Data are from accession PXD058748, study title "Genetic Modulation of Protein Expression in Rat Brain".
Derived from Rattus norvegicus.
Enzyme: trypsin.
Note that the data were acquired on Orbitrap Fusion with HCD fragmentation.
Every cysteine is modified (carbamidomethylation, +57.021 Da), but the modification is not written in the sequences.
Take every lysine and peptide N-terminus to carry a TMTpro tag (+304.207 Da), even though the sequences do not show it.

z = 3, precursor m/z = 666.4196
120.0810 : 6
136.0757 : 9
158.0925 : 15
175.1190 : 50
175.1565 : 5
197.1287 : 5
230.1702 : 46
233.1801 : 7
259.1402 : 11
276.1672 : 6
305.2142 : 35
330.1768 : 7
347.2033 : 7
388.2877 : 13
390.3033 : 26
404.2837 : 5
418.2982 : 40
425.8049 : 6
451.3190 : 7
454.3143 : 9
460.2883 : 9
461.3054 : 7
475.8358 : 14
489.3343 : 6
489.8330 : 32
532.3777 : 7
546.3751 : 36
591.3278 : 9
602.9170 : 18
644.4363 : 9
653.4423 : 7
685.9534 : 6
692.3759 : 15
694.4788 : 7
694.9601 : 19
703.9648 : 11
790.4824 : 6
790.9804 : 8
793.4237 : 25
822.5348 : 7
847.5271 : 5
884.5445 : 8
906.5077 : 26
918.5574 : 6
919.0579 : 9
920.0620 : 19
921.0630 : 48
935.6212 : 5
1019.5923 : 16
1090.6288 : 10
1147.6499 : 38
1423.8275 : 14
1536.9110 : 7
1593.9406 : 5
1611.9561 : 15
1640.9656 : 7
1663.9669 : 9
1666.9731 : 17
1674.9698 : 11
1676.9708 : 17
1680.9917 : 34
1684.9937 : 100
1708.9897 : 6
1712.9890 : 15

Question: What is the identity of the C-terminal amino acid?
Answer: Arginine, symbol R.

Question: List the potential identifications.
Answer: LKGAILTTMLATR (prob. 99%)

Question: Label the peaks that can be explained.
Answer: 175.12 -> y1, 418.30 -> b1, 1147.65 -> y11, 546.38 -> b5²⁺, 305.21 -> cleaved tag, 489.83 -> b4²⁺, 390.30 -> a1, 906.51 -> y8, 793.42 -> y7, 694.96 -> b8-H2O²⁺, 602.92 -> b6²⁺, 1019.59 -> y9, 158.09 -> y1-NH3, 692.38 -> y6, 259.14 -> y2-NH3, 703.96 -> b8²⁺, 1090.63 -> y10, 644.44 -> b7-H2O²⁺, 591.33 -> y5, 454.31 -> b3²⁺, 460.29 -> y4, 790.98 -> y12²⁺ isotope, 347.20 -> y3, 330.18 -> y3-NH3, 653.44 -> b7²⁺, 790.48 -> y12²⁺, 276.17 -> y2, 425.80 -> b2²⁺

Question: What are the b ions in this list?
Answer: b1, b2, b3, b4, b5, b6, b7 and b8.

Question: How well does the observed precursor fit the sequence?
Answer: Against the calculated m/z of 666.4194, the error is +0.3 ppm.

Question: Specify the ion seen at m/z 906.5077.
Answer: m/z 906.5077 is assigned as y8, that is, the last 8 residues (LTTMLATR), charge 1+.

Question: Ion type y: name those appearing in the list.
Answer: y1, y2, y3, y4, y5, y6, y7, y8, y9, y10, y11 and y12.